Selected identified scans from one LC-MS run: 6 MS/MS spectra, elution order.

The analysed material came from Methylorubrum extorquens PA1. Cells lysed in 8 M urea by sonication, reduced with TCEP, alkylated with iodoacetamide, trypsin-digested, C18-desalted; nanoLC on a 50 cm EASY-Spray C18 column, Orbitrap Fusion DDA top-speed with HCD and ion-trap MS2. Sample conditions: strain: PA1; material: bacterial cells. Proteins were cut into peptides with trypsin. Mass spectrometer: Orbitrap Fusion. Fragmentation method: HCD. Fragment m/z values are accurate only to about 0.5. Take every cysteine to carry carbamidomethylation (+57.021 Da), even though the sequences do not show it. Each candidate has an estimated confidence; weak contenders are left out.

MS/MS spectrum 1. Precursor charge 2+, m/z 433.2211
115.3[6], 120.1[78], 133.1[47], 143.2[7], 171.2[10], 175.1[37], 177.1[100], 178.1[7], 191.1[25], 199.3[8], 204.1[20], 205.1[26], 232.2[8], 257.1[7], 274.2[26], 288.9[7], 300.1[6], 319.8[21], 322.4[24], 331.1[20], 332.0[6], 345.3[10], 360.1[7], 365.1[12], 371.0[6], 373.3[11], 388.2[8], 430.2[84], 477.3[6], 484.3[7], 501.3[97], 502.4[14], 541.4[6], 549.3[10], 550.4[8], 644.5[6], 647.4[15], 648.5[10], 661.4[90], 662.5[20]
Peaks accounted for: y1 (175.1); y2 (274.2); y3 (373.3); y4 (430.2); y5 (501.3); y6 (661.4); b2 (205.1); b3 (365.1); y2-NH3 (257.1); y5-NH3 (484.3); a2 (177.1); imm F (120.1); y5 M+1 (502.4); y6 M+1 (662.5)
Possible peptides:
* GFCAGVVR - 99%
Mods: only the fixed ones
Error: +0.0 ppm
Bond coverage: 6 of 7
Protein match: 4-hydroxy-3-methylbut-2-enyl diphosphate reductase (ispH, A0A1P8QTY5)
Location: 36-43
Organism: Methylorubrum extorquens

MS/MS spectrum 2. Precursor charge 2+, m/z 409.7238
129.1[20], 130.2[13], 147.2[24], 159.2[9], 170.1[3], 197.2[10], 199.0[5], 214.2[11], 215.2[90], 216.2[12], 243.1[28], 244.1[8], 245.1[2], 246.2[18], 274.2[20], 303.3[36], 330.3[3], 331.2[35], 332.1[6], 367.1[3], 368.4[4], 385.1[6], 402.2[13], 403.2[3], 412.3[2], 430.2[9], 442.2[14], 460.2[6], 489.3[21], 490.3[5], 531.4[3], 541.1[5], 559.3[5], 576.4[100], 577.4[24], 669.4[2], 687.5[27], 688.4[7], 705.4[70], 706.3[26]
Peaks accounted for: y1 (147.2); y2 (246.2); y3 (303.3); y4 (489.3); y5 (576.4); y6 (705.4); b2 (243.1); b3 (330.3); y1-H2O (129.1); y5-NH3 (559.3); a2 (215.2); imm W (159.2); y4 M+1 (490.3); y5 M+1 (577.4); y6 M+1 (706.3)
Possible peptides:
* IESWGVK - 99%
Mods: none
Error: -0.4 ppm
Bond coverage: 6 of 6
Protein match: Small ribosomal subunit protein bS6 (rpsF, A9W8G4)
Location: 40-46
Organism: Methylorubrum extorquens

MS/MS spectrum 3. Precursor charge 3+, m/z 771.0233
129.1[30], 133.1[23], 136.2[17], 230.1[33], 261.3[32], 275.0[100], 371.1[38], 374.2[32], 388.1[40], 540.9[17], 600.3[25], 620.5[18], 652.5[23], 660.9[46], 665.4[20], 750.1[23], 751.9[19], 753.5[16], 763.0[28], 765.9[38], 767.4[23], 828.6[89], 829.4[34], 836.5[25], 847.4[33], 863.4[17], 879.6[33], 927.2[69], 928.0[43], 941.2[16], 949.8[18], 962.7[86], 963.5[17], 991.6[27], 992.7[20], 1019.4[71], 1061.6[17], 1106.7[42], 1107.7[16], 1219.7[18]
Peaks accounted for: y2 (261.3); y3 (374.2); y7 (828.6); y8 (991.6); y9 (1106.7); y10 (1219.7); y15++ (847.4); y16++ (927.2); y17++ (962.7); y18++ (1019.4); b2 (275.0); b3 (388.1); b12++ (660.9); y1-H2O (129.1); y11-H2O++ (665.4); a1 (133.1); imm Y (136.2); y7 M+1 (829.4); y8 M+1 (992.7); y9 M+1 (1107.7)
Possible peptides:
* CNLACAGCGKIDYPDEILNK - 99%
Mods: only the fixed ones
Error: +1.6 ppm
Bond coverage: 10 of 19
Protein match: Adenosyl-hopene transferase HpnH (hpnH, A0A1S1P3Y7)
Location: 38-57
Organism: Methylorubrum extorquens

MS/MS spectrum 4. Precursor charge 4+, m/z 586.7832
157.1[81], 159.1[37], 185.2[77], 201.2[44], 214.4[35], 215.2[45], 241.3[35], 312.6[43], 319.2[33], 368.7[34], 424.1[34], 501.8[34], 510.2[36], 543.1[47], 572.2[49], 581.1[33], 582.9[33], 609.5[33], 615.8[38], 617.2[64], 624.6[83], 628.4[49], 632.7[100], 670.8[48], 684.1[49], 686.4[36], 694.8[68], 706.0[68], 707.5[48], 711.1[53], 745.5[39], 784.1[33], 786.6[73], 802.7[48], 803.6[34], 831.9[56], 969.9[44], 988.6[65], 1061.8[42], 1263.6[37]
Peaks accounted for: y6 (624.6); y11 (1263.6); y11++ (632.7); y12++ (706.0); y18+++ (711.1); b2 (215.2); b10-H2O++ (581.1); imm W (159.1)
Possible peptides:
* VDPCM[Oxidation]SEVFPWDKIPAAHTK - 85%
Mods: oxidation on M5
Error: +0.4 ppm
Bond coverage: 4 of 19
Protein match: Alcohol dehydrogenase (adhA, Q49134)
Location: 376-395
Organism: Methylorubrum extorquens

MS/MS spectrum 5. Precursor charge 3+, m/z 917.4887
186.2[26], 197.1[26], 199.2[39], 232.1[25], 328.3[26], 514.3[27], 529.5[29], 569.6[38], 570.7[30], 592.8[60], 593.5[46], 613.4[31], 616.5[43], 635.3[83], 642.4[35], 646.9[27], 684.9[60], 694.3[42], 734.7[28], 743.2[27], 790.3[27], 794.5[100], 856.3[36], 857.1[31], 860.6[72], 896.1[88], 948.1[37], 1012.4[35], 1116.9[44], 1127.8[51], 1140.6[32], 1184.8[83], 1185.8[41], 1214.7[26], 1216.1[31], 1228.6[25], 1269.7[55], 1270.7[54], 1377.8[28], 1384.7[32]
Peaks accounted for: y2 (232.1); y5 (529.5); y6 (616.5); y11 (1184.8); y11++ (592.8); y12++ (642.4); b2 (199.2); b9++ (514.3); b10 (1140.6); b11 (1269.7); b11++ (635.3); b12++ (684.9); b13++ (734.7); y3-NH3 (328.3); y11 M+1 (1185.8); b11 M+1 (1270.7)
Possible peptides:
* VVLDEEADRIEVVVPDDQLSLAIGR - 90%
Mods: none
Error: -2.0 ppm
Bond coverage: 10 of 24
Protein match: Transcription termination/antitermination protein NusA (nusA, A0A2N9AQV6)
Location: 301-325
Organism: Methylorubrum extorquens

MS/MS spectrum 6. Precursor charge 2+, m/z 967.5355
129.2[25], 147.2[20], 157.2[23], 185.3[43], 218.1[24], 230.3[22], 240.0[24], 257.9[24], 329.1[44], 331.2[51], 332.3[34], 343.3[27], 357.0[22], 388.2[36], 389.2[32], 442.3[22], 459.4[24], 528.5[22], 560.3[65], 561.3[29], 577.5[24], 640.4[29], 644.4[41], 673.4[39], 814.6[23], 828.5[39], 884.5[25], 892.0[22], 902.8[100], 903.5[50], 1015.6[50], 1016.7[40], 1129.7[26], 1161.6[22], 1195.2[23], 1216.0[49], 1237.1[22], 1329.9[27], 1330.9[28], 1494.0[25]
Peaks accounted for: y1 (147.2); y2 (218.1); y3 (331.2); y4 (459.4); y5 (560.3); y6 (673.4); y8 (902.8); y9 (1015.6); y11 (1216.0); y12 (1329.9); b2 (185.3); b4 (442.3); y1-H2O (129.2); y8-H2O (884.5); a2 (157.2); a5 (577.5); y5 M+1 (561.3); y9 M+1 (1016.7); y12 M+1 (1330.9)
Possible peptides:
* LAEQYNSLLTQITQLAK - 99%
Mods: none
Error: +2.3 ppm
Bond coverage: 12 of 16